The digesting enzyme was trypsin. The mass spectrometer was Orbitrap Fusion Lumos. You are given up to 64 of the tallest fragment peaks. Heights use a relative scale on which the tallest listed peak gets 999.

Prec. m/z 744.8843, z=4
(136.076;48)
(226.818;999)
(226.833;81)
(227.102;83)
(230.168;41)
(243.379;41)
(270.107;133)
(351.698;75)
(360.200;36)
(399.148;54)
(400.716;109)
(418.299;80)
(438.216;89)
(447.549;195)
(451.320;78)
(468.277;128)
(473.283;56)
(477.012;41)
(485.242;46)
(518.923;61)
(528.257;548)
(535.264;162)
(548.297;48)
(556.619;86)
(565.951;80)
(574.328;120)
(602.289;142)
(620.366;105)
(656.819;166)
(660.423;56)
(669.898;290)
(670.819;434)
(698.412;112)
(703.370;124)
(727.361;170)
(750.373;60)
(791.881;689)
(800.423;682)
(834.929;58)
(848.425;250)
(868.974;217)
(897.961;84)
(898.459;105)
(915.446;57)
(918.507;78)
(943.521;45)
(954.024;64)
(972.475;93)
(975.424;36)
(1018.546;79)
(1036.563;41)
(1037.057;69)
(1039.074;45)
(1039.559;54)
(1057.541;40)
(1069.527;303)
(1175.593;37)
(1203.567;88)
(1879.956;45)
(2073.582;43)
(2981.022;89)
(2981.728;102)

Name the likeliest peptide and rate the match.
[TMTpro]-YPHEGWEHIEIVLPGDPETLNAR
Certainty: 99%

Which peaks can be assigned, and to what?
136.08 [immonium Y]; 227.10 [int PE]; 270.11 [int PGD]; 351.70 [b3++]; 360.20 [y3]; 399.15 [int GDPE]; 400.72 [y7++]; 447.55 [b8+++]; 468.28 [b1]; 473.28 [y4]; 485.24 [b9+++]; 528.26 [b10+++]; 535.26 [y10++]; 565.95 [b11+++]; 574.33 [y5]; 602.29 [b7++]; 670.82 [b8++]; 703.37 [y6]; 727.36 [b9++]; 791.88 [b10++]; 800.42 [y7]; 848.43 [b11++]; 897.96 [b12++]; 898.46 [b12++ iso1]; 915.45 [y8]; 972.48 [y9]; 1069.53 [y10]; 1203.57 [b7]

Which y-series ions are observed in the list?
y3, y4, y5, y6, y7, y8, y9 and y10.

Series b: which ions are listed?
b1, b3, b7, b8, b9, b10, b11 and b12.

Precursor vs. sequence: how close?
By calculation the m/z is 744.8848, which means an error of -0.7 ppm.

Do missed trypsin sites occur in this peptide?
It has none.